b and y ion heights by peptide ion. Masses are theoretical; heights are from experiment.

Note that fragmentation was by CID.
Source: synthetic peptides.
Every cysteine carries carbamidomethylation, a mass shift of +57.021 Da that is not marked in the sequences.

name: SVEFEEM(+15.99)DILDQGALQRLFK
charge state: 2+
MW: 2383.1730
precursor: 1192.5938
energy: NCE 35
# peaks
407.265 : 1 <y3>
563.366 : 6 <y4>
588.330 : 2 <y10(2+)>
592.261 : 2 <b5>
644.872 : 1 <y11(2+)>
691.425 : 4 <y5>
701.414 : 3 <y12(2+)>
721.304 : 3 <b6>
758.928 : 2 <y13(2+)>
804.509 : 12 <y6>
832.445 : 3 <y14(2+)>
868.339 : 3 <b7>
875.546 : 5 <y7>
896.967 : 5 <y15(2+)>
932.568 : 21 <y8>
961.488 : 3 <y16(2+)>
983.366 : 11 <b8>
989.465 : 4 <b17(2+)>
1035.022 : 19 <y17(2+)>
1046.007 : 6 <b18(2+)>
1060.626 : 100 <y9>
1096.450 : 14 <b9>
1099.544 : 10 <y18(2+)>
1119.541 : 6 <b19(2+)>
1149.078 : 9 <y19(2+)>
1175.653 : 26 <y10>
1209.534 : 4 <b10>
1288.737 : 17 <y11>
1324.561 : 15 <b11>
1401.821 : 25 <y12>
1452.620 : 2 <b12>
1509.641 : 2 <b13>
1516.848 : 10 <y13>
1580.678 : 1 <b14>
1663.884 : 3 <y14>
1792.926 : 2 <y15>
1977.922 : 2 <b17>
$$$$

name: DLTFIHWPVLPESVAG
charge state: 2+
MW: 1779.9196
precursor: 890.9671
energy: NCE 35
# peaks
333.177 : 3 <y4>
505.758 : 2 <b8(2+)>
555.293 : 1 <b9(2+)>
559.272 : 49 <y6>
590.318 : 5 <b5>
611.835 : 2 <b10(2+)>
652.854 : 2 <y12(2+)>
660.361 : 4 <b11(2+)>
672.356 : 14 <y7>
724.882 : 10 <b12(2+)>
726.388 : 8 <y13(2+)>
727.377 : 7 <b6>
768.398 : 10 <b13(2+)>
771.425 : 5 <y8>
776.912 : 4 <y14(2+)>
817.932 : 56 <b14(2+)>
833.454 : 9 <y15(2+)>
853.451 : 100 <b15(2+)>
868.477 : 41 <y9>
913.457 : 23 <b7>
1010.509 : 3 <b8>
1054.557 : 3 <y10>
1109.578 : 15 <b9>
1191.616 : 3 <y11>
1222.662 : 95 <b10>
1448.757 : 6 <b12>
1535.789 : 2 <b13>
$$$$

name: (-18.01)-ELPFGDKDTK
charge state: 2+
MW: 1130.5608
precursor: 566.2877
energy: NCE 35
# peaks
248.160 : 57 <y2>
322.176 : 4 <b3>
363.187 : 3 <y3>
454.230 : 56 <y8(2+)>
469.245 : 1 <b4>
491.282 : 12 <y4>
606.309 : 3 <y5>
641.293 : 2 <b6>
663.331 : 18 <y6>
810.399 : 8 <y7>
884.415 : 100 <b8>
907.452 : 3 <y8>
985.463 : 4 <b9>
$$$$

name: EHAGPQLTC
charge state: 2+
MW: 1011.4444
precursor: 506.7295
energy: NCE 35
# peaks
179.048 : 78 <y1>
267.109 : 6 <b2>
280.096 : 100 <y2>
338.146 : 5 <b3>
367.185 : 4 <b7(2+)>
393.180 : 33 <y3>
395.167 : 9 <b4>
417.709 : 24 <b8(2+)>
442.208 : 6 <y8(2+)>
492.220 : 4 <b5>
521.239 : 1 <y4>
618.292 : 6 <y5>
620.279 : 33 <b6>
675.313 : 6 <y6>
733.363 : 89 <b7>
746.350 : 9 <y7>
834.410 : 85 <b8>
883.409 : 1 <y8>
$$$$

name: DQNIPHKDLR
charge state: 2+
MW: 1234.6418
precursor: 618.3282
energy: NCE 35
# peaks
244.093 : 17 <b2>
288.203 : 83 <y2>
358.136 : 21 <b3>
383.222 : 3 <y6(2+)>
403.230 : 4 <y3>
471.220 : 10 <b4>
496.785 : 6 <y8(2+)>
531.325 : 3 <y4>
560.815 : 36 <y9(2+)>
668.384 : 3 <y5>
705.331 : 4 <b6>
765.437 : 100 <y6>
833.426 : 8 <b7>
878.521 : 5 <y7>
948.453 : 83 <b8>
992.564 : 4 <y8>
1061.537 : 2 <b9>
$$$$

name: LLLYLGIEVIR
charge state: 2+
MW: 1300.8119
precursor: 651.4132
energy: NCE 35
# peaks
227.175 : 11 <b2>
288.203 : 5 <y2>
340.259 : 9 <b3>
387.271 : 7 <y3>
481.787 : 1 <y8(2+)>
503.323 : 21 <b4>
516.314 : 23 <y4>
538.329 : 19 <y9(2+)>
594.871 : 4 <y10(2+)>
616.407 : 45 <b5>
629.398 : 16 <y5>
673.428 : 9 <b6>
686.420 : 100 <y6>
786.512 : 12 <b7>
799.504 : 45 <y7>
915.555 : 7 <b8>
962.567 : 29 <y8>
1014.623 : 7 <b9>
1075.651 : 30 <y9>
1127.708 : 6 <b10>
$$$$

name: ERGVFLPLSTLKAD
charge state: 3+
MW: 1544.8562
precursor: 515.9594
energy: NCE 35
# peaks
205.082 : 7 <y2>
333.177 : 10 <y3>
351.700 : 23 <b6(2+)>
400.227 : 50 <b7(2+)>
422.742 : 100 <y8(2+)>
442.241 : 17 <b4>
446.261 : 23 <y4>
456.769 : 63 <b8(2+)>
479.284 : 7 <y9(2+)>
500.285 : 40 <b9(2+)>
547.309 : 23 <y5>
550.809 : 10 <b10(2+)>
589.309 : 7 <b5>
607.351 : 13 <b11(2+)>
634.341 : 53 <y6>
671.398 : 37 <b12(2+)>
702.393 : 80 <b6>
706.917 : 30 <b13(2+)>
747.425 : 7 <y7>
844.477 : 13 <y8>
912.530 : 3 <b8>
$$$$

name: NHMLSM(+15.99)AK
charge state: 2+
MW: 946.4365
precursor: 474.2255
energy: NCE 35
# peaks
218.150 : 6 <y2>
252.109 : 61 <b2>
365.185 : 8 <y3>
365.654 : 8 <b6(2+)>
383.150 : 25 <b3>
417.204 : 36 <y7(2+)>
452.217 : 19 <y4>
496.234 : 6 <b4>
565.301 : 42 <y5>
696.342 : 100 <y6>
801.338 : 6 <b7>
$$$$

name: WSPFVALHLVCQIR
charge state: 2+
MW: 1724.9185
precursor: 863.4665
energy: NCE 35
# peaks
416.262 : 2 <y3>
463.255 : 1 <y7(2+)>
518.240 : 2 <b4>
519.797 : 2 <y8(2+)>
555.316 : 2 <y9(2+)>
576.292 : 11 <y4>
604.850 : 4 <y10(2+)>
617.308 : 4 <b5>
675.361 : 14 <y5>
678.384 : 1 <y11(2+)>
688.345 : 3 <b6>
719.869 : 5 <b12(2+)>
726.911 : 100 <y12(2+)>
770.427 : 10 <y13(2+)>
776.411 : 4 <b13(2+)>
788.445 : 19 <y6>
801.429 : 7 <b7>
925.504 : 34 <y7>
938.488 : 6 <b8>
1038.588 : 17 <y8>
1051.572 : 8 <b9>
1109.625 : 25 <y9>
1150.641 : 7 <b10>
1208.693 : 6 <y10>
1310.671 : 2 <b11>
1355.762 : 4 <y11>
1438.730 : 1 <b12>
1452.814 : 3 <y12>
1551.814 : 5 <b13>
$$$$

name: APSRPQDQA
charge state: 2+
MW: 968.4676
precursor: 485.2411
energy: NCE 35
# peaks
169.097 : 3 <b2>
218.114 : 11 <y2>
333.140 : 15 <y3>
376.688 : 4 <b7(2+)>
412.230 : 15 <b4>
440.717 : 100 <b8(2+)>
449.723 : 38 <y8(2+)>
558.252 : 13 <y5>
637.342 : 32 <b6>
714.353 : 6 <y6>
752.369 : 32 <b7>
801.385 : 12 <y7>
898.438 : 2 <y8>
$$$$